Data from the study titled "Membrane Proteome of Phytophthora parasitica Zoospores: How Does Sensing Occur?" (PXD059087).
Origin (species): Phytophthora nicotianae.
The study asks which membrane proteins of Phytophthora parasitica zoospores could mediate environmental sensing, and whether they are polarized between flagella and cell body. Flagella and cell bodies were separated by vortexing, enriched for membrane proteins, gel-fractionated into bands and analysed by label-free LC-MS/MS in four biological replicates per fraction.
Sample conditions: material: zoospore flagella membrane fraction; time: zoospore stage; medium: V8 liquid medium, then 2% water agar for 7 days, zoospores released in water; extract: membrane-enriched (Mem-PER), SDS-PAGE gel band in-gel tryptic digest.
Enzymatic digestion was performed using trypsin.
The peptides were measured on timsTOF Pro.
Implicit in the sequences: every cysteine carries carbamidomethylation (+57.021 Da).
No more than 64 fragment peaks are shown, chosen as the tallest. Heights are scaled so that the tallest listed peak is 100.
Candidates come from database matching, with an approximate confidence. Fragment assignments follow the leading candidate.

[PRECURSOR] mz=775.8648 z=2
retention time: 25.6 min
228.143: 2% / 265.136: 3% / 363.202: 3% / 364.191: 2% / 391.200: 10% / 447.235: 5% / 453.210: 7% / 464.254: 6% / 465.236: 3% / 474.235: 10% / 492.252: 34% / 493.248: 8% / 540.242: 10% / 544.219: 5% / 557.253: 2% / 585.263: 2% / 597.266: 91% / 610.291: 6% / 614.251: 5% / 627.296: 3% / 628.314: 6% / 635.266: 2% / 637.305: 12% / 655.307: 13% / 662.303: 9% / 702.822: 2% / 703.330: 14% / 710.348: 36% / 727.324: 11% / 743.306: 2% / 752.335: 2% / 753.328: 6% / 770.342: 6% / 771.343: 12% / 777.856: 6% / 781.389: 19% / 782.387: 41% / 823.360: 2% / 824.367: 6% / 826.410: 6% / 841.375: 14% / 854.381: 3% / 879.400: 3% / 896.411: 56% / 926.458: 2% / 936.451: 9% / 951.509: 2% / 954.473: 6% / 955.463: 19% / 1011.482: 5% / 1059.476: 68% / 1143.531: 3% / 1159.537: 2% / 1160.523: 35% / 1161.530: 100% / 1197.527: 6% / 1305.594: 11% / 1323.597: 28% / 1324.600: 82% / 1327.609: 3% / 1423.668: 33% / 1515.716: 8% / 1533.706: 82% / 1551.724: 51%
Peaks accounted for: y(3)+ +YDR 453.210 | y(4)+ +S 540.242 | y(5)+ +G 597.266 | y(6)+ +I 710.348 | y(7)+ +A 781.389 | y(8)+ +D 896.411 | y(9)+ +Y 1059.476 | y(10)+ +T 1160.523 | y(11)+ +Y 1323.597 | y(11)++ 662.303 | b(4)+ 391.200 | b(5)+ +T 492.252 | b(6)+ +Y 655.307 | b(7)+ +D 770.342 | b(8)+ +A 841.375 | b(9)+ +I 954.473 | b(10)+ +G 1011.482 | y(8)-NH3+ 879.400 | y(11)-H2O+ 1305.594 | y(12)-H2O++ 702.822 | y(12)-NH3++ 703.330 | b(5)-H2O+ 474.235 | b(6)-H2O+ 637.305 | b(7)-H2O+ 752.335 | b(8)-H2O+ 823.360 | b(9)-H2O+ 936.451 | a(4)+ 363.202 | a(5)+ 464.254 | int(VYT) 364.191
Call: GAVYTYDAIGSYDR
Reliability: confident
Mods: none
Elemental formula: C69H99N17O24
Matched intensity: 49%
Cleavages seen: 9 of 13
Order not fixed by the main ion series: G1-V3, Y12-R14